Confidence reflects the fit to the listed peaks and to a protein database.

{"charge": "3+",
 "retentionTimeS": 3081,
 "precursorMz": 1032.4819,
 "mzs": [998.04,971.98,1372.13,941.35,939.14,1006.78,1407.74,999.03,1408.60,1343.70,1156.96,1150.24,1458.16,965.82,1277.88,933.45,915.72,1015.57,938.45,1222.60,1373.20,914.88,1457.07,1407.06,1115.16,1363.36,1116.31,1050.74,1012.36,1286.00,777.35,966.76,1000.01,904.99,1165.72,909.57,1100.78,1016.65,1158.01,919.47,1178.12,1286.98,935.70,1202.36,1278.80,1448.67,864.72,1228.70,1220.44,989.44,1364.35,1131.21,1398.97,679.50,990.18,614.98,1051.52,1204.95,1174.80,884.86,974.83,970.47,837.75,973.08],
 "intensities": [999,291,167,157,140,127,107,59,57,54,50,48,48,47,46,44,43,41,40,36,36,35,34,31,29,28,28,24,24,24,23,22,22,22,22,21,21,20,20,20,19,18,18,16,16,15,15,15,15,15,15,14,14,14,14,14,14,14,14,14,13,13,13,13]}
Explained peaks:
941.35 b16++
998.04 b17++
1343.70 y11
Candidates, best first:
  (+57.02)-LVC(+57.02)HENTVSLEVSNLELEDTANYTC(+57.02)K | doubtful
  LVC(+57.02)H(+57.02)ENTVSLEVSNLELEDTANYTC(+57.02)K | doubtful
  LVC(+57.02)HE(+57.02)NTVSLEVSNLELEDTANYTC(+57.02)K | doubtful
Positional isomers that this scan does not fully resolve.
Observed mass: 3094.424 Da

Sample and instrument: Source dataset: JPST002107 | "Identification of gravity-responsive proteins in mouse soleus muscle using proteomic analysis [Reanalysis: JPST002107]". The biological source of the sample is Mus musculus. Sample details: strain: C57BL/6J; material: soleus muscle; treatment: hypergravity. The digestion used trypsin. Instrument used: LTQ Orbitrap Elite. The fragment scans are low resolution (about ±0.5 m/z).